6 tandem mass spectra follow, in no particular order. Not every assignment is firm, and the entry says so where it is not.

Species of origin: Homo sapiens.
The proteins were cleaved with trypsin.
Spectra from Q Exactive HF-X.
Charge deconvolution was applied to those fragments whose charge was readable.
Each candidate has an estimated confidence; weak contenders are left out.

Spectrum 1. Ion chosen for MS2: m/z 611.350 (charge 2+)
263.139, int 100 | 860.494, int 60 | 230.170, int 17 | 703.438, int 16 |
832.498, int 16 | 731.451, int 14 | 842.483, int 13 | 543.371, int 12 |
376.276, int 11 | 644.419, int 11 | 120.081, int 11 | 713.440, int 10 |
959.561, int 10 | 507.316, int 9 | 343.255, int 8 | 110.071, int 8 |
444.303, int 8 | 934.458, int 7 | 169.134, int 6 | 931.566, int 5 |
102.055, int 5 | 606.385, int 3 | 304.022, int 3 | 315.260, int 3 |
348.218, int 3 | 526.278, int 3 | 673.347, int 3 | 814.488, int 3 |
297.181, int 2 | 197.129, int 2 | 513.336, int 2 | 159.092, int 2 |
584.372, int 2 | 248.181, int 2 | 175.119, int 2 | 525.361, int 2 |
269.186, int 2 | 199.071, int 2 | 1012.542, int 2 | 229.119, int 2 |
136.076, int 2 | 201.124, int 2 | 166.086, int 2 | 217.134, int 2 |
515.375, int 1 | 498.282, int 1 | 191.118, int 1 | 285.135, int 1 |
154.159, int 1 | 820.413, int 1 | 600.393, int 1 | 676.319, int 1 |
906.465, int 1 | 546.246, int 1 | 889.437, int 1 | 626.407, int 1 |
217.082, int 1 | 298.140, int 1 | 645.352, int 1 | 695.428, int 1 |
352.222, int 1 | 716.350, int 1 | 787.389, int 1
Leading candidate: [+229.1629]-ITVTSEVPF, confident, 99%
Bonds covered: 8 of 8
Specificity: one end was not made by the enzyme
Assigned peaks:
y2	263.139
b6	860.494
tag ion	230.170
a6	832.498
b5	731.451
b6-H2O	842.483
b3	543.371
b4	644.419
immonium F	120.081
b5-H2O	713.440
b7	959.561
b1	343.255
b2	444.303
int(VP-CO)	169.134
a7	931.566
immonium E	102.055
a1	315.260
int(VP)	197.129
b3-H2O	525.361
int(SE-H2O)	199.071
int(EV)	229.119
int(TV)	201.124
y1	166.086
a3	515.375
b4-H2O	626.407
int(SE)	217.082

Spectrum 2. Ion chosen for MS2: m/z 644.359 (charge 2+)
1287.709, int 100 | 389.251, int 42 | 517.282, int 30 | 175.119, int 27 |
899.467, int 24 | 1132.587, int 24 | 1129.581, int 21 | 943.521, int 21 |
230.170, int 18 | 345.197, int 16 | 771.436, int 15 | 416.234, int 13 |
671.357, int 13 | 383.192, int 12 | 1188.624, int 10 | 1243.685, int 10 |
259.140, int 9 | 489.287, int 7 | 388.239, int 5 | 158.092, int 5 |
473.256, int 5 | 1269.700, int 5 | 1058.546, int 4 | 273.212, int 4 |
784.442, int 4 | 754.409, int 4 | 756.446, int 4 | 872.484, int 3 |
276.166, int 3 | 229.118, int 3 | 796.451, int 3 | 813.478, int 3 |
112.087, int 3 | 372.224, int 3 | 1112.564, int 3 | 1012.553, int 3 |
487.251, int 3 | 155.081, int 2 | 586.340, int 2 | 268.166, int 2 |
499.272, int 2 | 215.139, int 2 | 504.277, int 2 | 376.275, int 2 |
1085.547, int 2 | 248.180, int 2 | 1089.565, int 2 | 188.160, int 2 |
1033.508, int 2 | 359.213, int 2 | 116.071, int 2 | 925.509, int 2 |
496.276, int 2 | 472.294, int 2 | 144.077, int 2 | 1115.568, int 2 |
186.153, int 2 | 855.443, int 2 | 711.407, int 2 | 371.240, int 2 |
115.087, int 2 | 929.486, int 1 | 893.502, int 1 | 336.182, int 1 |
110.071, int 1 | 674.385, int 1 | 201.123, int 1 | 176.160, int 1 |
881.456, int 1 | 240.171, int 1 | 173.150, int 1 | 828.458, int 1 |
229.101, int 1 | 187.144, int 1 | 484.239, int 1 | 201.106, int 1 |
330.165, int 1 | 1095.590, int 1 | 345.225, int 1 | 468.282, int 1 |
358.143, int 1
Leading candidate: [+229.1629]-DATPGIDLTR, confident, 99%
Bonds covered: 9 of 9
Specificity: one end was not made by the enzyme
Assigned peaks:
prec	1287.709
y3	389.251
b3	517.282
y1	175.119
b7	899.467
y9	943.521
tag ion	230.170
b1	345.197
y7	771.436
b2	416.234
b5	671.357
int(PGID)	383.192
y2-NH3	259.140
a3	489.287
a2	388.239
y1-NH3	158.092
b6	784.442
y7-NH3	754.409
a6	756.446
y8	872.484
y2	276.166
int(ID)	229.118
immonium R-NH3	112.087
y3-NH3	372.224
b8	1012.553
y4-NH3	487.251
int(PG)	155.081
int(PGI)	268.166
b3-H2O	499.272
int(LT)	215.139
y4	504.277
y9-H2O	925.509
int(PGIDL)	496.276
y3-H2O	371.240
y6	674.385
int(ID-CO)	201.123
b7-H2O	881.456
int(LT-CO)	187.144
int(DLT)	330.165
b9-H2O	1095.590

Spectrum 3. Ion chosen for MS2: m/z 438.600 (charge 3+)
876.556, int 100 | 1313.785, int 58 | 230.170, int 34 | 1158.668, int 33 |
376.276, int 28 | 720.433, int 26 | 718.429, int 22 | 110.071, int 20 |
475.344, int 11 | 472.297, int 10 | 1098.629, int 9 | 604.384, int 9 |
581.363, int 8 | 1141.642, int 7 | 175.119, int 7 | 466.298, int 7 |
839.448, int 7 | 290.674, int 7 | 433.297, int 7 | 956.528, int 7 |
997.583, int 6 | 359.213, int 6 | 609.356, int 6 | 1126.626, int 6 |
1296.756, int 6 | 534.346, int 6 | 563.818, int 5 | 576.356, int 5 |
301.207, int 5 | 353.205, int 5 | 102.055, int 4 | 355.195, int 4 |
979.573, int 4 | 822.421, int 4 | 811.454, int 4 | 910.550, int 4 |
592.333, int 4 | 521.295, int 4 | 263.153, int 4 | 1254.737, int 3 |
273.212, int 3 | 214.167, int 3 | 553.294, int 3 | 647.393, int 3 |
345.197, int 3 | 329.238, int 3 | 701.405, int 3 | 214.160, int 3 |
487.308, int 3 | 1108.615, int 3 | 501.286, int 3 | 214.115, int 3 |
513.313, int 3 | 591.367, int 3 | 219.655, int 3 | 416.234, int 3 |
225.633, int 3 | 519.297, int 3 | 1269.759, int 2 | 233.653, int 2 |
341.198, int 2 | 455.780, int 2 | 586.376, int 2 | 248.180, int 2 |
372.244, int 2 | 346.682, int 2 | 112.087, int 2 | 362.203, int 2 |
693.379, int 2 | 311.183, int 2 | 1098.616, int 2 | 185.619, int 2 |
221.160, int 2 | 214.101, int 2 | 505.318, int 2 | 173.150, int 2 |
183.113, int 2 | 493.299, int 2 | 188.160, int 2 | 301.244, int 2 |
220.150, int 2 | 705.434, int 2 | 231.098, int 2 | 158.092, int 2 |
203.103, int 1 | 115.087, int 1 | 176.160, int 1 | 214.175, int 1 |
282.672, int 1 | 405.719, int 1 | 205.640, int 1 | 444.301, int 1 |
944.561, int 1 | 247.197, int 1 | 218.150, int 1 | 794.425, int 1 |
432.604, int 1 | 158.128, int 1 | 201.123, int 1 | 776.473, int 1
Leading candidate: RGRPAATEVK[+229.1629], fairly confident, 90%
Bonds covered: 6 of 9
Assigned peaks:
prec	1313.785
tag ion	230.170
y1	376.276
y2	475.344
y3	604.384
a6	581.363
b8	839.448
b6	609.356
b3-NH3	353.205
immonium E	102.055
b8-NH3	822.421
a8	811.454
b6-NH3	592.333
b5-NH3	521.295
b4-NH3 2+	225.633
y3-H2O	586.376
immonium R-NH3	112.087
b7-NH3	693.379
b3 2+	185.619
y4	705.434
y7	944.561
y5	776.473

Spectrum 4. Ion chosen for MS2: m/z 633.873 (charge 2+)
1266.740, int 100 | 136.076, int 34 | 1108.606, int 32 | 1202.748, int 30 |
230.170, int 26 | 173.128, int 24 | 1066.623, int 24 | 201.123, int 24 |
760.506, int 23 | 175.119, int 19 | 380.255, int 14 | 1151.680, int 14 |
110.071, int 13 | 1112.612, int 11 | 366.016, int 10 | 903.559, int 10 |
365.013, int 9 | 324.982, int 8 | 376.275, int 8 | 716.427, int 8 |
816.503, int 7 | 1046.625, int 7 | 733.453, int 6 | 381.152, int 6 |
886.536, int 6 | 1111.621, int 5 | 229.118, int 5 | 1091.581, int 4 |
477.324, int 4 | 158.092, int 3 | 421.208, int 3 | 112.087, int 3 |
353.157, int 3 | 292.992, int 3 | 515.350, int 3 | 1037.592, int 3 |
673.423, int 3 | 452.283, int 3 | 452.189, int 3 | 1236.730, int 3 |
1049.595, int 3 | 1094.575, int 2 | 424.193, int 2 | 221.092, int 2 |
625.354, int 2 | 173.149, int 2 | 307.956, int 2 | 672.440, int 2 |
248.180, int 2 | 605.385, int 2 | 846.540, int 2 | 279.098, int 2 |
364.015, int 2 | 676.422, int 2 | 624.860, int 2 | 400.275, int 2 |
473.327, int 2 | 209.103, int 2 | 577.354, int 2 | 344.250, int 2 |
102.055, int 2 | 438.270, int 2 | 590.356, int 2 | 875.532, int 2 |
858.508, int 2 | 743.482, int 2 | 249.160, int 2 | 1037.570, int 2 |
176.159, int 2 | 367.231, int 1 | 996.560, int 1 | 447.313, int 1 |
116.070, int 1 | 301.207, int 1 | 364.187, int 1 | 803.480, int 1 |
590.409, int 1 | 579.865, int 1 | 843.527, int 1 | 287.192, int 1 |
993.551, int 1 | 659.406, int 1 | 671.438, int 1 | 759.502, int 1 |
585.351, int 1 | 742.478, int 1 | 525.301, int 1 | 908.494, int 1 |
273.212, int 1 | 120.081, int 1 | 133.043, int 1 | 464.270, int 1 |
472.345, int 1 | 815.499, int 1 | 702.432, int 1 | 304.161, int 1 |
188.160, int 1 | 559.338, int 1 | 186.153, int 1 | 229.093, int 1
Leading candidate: SLYGLGGSK[+229.1629]R, confident, 99%
Bonds covered: 6 of 9
Assigned peaks:
prec	1266.740
immonium Y	136.076
tag ion	230.170
a2	173.128
y8	1066.623
b2	201.123
y1	175.119
y7	903.559
y5-NH3	716.427
y5	733.453
y7-NH3	886.536
y1-NH3	158.092
b4	421.208
immonium R-NH3	112.087
y2-NH3	515.350
y7 2+	452.283
y8-NH3	1049.595
prec-NH3 2+	625.354
y6	846.540
y9 2+	590.356
y5 2+	367.231
b3	364.187
y4-NH3	659.406
y8-NH3 2+	525.301
int(GGSK[+229.1629])	559.338

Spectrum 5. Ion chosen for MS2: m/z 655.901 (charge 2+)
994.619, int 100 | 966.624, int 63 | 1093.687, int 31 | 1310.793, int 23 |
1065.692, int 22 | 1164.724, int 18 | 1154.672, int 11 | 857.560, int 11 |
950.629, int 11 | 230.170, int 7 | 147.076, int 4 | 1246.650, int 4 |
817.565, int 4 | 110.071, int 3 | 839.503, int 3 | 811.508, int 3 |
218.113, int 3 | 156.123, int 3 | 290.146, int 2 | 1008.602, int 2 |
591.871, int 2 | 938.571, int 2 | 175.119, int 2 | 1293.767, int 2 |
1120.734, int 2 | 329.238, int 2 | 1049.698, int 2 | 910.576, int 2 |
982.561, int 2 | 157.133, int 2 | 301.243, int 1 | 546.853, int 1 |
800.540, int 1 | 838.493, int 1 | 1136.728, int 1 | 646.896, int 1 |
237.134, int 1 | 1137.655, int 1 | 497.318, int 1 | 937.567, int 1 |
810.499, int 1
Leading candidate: [+229.1629]-VK[+229.1629]GGGHVAQ, confident, 99%
Bonds covered: 6 of 8
Specificity: one end was not made by the enzyme
Assigned peaks:
b6	994.619
a6	966.624
b7	1093.687
prec	1310.793
a7	1065.692
b8	1164.724
b5	857.560
tag ion	230.170
y1	147.076
immonium H	110.071
y2	218.113
b1	329.238
y8	982.561
a1	301.243
b4	800.540
a8	1136.728
prec-H2O 2+	646.896
int(HV)	237.134

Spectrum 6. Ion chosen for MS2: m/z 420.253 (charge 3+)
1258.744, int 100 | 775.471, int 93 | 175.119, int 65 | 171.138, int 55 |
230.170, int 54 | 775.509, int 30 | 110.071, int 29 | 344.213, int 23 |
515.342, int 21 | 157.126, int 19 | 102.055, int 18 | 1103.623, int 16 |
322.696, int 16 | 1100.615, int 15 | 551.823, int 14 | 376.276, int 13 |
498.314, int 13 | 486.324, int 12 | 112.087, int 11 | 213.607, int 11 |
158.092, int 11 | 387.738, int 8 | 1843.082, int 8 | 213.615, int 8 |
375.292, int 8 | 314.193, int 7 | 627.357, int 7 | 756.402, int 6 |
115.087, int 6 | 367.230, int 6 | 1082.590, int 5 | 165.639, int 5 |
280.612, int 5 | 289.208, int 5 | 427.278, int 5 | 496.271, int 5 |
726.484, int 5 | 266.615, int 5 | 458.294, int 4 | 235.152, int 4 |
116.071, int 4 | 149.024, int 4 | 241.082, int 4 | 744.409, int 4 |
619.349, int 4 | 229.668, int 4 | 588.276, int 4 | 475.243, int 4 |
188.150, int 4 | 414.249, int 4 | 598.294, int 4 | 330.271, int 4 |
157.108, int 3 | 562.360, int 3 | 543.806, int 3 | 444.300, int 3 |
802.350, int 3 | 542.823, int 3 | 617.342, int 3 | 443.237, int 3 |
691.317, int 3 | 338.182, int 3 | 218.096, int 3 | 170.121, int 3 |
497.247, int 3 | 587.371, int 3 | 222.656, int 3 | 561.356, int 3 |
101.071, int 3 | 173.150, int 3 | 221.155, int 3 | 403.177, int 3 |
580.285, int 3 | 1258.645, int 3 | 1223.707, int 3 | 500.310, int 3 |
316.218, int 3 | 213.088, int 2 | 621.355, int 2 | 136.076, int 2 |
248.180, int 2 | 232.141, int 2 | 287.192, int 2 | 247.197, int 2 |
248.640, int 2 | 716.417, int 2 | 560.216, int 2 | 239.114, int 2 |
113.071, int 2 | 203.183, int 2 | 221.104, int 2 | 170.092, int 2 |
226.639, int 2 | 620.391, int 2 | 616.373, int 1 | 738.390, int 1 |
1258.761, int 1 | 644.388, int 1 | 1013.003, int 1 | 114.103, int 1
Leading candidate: K[+229.1629]QEEALRR, leaning, 65% or [+229.1629]-KQEEALRR, doubtful, 10% or something else, doubtful, 25%
Positional isomers that this scan does not fully resolve.
Assigned peaks (first sequence):
prec	1258.744
y1	175.119
tag ion	230.170
y4	515.342
immonium E	102.055
y5 2+	322.696
y4-NH3	498.314
b2	486.324
immonium R-NH3	112.087
y1-NH3	158.092
y2-NH3	314.193
y5-NH3	627.357
y6-NH3	756.402
y3-NH3	427.278
b2-NH3 2+	235.152
b4	744.409
prec-H2O 3+	414.249
a1	330.271
y1-H2O	157.108
y3	444.300
b7 2+	542.823
a3	587.371
y3 2+	222.656
immonium Q	101.071
a4	716.417
y5	644.388